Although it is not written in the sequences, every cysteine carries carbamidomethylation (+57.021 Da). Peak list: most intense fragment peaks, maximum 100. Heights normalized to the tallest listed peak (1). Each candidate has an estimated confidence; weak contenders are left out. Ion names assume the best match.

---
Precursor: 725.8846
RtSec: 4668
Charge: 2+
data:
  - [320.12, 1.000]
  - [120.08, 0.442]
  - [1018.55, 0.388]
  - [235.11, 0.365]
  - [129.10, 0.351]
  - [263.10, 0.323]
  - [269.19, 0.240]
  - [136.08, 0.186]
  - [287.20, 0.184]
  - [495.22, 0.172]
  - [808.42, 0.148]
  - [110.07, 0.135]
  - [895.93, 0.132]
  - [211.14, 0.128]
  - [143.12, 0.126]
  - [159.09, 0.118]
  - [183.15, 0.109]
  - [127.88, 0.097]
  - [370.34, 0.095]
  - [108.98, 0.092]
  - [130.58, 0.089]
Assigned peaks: y4+ at 495.22 | y7+ +TVL at 808.42 | y9+ +PL at 1018.55 | b2+ +DF at 263.10 | b3+ +G at 320.12 | y1-H2O+ at 129.10 | a2+ at 235.11 | internal LP-CO at 183.15 | internal LP at 211.14 | imm F at 120.08
Candidate: DFGLPLTVLSCTK (prob. 0.90)
Modified residues: only the fixed ones | Formula: C65H107N15O20S | Theoretical neutral mass: 1449.7538 Da | Precursor error: +0.6 ppm | Backbone bonds with an ion: 5 of 12 | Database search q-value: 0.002 | Protein match: Cytosolic carboxypeptidase 1 (Agtpbp1, Q641K1) | Residues: 548-560 | Species: Mus musculus | Observed mass: 1449.755 Da | Residues whose order the peaks leave open: D1-F2, P5-L6, T7-L9, S10-K13

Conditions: The sample originates from Mus musculus. The sample: strain: C57BL/6; material: forebrain; time: postnatal day 0; genotype: Mettl14 conditional knockout (Nestin-Cre); treatment: Ythdf2 antibody pull-down; extract: co-immunoprecipitation, in-gel digest. Enzyme: trypsin. These are HCD spectra acquired on Q Exactive Plus.